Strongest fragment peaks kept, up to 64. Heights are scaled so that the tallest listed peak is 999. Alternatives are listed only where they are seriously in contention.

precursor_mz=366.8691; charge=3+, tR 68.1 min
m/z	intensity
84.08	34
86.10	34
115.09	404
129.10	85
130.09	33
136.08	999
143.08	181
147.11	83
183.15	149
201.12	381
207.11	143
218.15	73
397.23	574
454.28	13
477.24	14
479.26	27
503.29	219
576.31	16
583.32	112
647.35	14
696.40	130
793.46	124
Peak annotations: 147.11 (y(1)+); 218.15 (y(2)+); 454.28 (y(4)+); 583.32 (y(5)+); 696.40 (y(6)+); 793.46 (y(7)+); 397.23 (y(7)++); 143.08 (b(2)+); 129.10 (y(1)-H2O+); 130.09 (y(1)-NH3+); 201.12 (y(2)-NH3+); 115.09 (a(2)+); 477.24 (internal-PLEH); 479.26 (internal-LEHV); 576.31 (internal-PLEHV); 647.35 (internal-PLEHVA); 84.08 (immonium K-NH3); 86.10 (immonium L/I); 136.08 (immonium Y)
Ranking:
  AAYPLEHVAK, probability 99%
Modifications: none
Monoisotopic mass: 1097.5869 Da
Precursor mass error: -1.3 ppm
Explained intensity: 87%
Backbone bonds with an ion: 7 of 9
Organism: Pseudomonas putida
Measured neutral mass: 1097.585 Da

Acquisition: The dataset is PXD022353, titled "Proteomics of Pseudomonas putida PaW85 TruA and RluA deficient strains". The sample was obtained from Pseudomonas putida KT2440. The sample: strain: PaW85 (KT2440 isogenic); material: whole cells; genotype: rluA deletion; medium: M9 glucose + casamino acids; time: mid-log phase. The enzyme used for digestion was trypsin. The instrument was LTQ Orbitrap XL.